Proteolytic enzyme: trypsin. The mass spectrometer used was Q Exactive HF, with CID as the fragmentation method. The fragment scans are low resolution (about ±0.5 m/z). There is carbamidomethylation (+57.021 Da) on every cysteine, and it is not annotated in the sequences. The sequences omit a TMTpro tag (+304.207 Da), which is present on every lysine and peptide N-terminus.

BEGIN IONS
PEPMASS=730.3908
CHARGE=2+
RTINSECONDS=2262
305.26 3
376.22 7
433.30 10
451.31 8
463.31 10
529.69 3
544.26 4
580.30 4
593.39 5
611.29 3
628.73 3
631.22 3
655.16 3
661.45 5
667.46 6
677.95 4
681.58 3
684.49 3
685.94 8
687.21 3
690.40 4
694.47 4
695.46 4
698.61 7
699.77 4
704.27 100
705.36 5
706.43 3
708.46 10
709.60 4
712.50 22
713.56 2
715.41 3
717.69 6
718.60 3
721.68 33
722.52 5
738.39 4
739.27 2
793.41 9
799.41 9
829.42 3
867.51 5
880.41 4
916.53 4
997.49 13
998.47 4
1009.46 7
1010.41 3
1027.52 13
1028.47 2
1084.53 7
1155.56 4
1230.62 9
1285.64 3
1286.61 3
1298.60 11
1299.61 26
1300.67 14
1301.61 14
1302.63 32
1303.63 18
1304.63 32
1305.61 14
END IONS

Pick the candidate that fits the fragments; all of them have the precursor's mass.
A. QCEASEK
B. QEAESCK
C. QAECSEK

It is A, QCEASEK. Per candidate, the matched b and y ions number 12 for A, 6 for B and 8 for C.

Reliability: 0.99
Matched peaks: 433.30 -> b1+ | 451.31 -> y1+ | 580.30 -> y2+ | 593.39 -> b2+ | 667.46 -> y3+ | 694.47 -> a3+ | 704.27 -> b3-H2O+ | 721.68 -> prec-H2O++ | 738.39 -> y4+ | 739.27 -> y4+ isotope | 793.41 -> b4+ | 867.51 -> y5+ | 880.41 -> b5+ | 1027.52 -> y6+ | 1028.47 -> y6+ isotope